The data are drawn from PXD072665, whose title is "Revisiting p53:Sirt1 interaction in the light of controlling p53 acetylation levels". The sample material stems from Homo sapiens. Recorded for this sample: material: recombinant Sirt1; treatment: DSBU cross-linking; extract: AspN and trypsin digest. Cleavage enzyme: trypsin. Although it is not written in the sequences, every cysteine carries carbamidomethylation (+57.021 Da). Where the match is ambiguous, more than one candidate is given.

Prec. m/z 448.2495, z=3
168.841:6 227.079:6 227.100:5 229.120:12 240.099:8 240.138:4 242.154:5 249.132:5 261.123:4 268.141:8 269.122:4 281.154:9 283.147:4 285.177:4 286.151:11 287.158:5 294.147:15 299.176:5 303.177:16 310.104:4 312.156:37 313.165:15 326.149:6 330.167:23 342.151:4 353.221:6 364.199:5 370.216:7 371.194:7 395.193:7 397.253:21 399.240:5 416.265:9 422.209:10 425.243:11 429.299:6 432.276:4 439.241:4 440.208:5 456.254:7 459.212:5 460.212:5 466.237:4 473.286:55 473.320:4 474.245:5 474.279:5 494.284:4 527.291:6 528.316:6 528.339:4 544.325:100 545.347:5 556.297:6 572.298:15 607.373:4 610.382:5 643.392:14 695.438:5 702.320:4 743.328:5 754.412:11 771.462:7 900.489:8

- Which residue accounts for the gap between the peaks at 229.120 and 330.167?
  The spacing of 101.047 matches threonine (T), whose residue mass is 101.048.

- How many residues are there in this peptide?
  12 residues long.

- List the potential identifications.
  IDTLEQVAGIQR, probability 90%

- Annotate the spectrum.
  229.120	b_2+
242.154	int(IQ)
286.151	y_2-NH3+
303.177	y_2+
312.156	b_3-H2O+
330.167	b_3+
371.194	int(LEQ)
399.240	y_3-NH3+
416.265	y_3+
425.243	b_4-H2O+
456.254	y_4-NH3+
459.212	int(DTLE)
473.286	y_4+
527.291	y_5-NH3+
544.325	y_5+
572.298	b_5+
643.392	y_6+
771.462	y_7+
900.489	y_8+

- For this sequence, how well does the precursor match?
  By calculation the m/z is 448.2490, which means an error of +1.1 ppm.

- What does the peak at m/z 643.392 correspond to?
  m/z: 643.392 | Ion: y_6+ | Description: the last 6 residues (VAGIQR), charge 1+

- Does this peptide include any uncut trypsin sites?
  There are none.